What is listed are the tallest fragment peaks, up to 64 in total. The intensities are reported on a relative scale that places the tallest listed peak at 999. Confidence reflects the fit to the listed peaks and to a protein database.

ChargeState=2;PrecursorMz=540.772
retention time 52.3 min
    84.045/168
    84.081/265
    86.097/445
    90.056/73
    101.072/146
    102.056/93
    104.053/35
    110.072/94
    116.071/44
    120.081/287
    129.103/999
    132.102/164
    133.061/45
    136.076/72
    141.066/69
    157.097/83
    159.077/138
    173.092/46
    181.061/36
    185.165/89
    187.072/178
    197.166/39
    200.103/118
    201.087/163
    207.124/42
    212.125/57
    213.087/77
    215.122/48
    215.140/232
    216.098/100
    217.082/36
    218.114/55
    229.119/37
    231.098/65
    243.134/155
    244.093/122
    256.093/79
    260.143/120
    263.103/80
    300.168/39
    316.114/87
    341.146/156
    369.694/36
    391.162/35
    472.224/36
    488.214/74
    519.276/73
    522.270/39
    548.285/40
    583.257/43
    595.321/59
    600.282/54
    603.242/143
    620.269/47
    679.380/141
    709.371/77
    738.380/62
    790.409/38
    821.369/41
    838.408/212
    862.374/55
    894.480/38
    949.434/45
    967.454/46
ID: LEENGYRSL, high, 99%
Modified residues: none
Chemical formula: C46H73N13O17
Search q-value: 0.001
From protein: Oxysterol-binding protein 1 (OSBP, P22059)
Position in protein: 508-516
Order not fixed by the main ion series: G5-S8
Peak identities: 84.045 Imm-E-H2O | 86.097 Imm-L/I | 102.056 Imm-E | 132.102 y1 | 136.076 Imm-Y | 215.140 a2 | 243.134 b2 | 595.321 y5 | 709.371 y6 | 838.408 y7 | 949.434 b8 | 967.454 y8

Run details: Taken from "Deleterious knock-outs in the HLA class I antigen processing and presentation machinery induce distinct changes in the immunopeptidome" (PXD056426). The sample originates from Homo sapiens. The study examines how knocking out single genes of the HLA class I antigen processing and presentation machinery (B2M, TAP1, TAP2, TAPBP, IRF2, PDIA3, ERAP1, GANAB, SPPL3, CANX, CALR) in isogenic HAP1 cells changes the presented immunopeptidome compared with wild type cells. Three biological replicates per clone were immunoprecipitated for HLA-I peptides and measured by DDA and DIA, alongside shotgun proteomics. Conditions of this sample: strain: HAP1; material: cultured cells; extract: HLA class I immunopeptides (W6/32 immunoprecipitation). Protease digestion: not performed. Acquired on Q Exactive HF with HCD.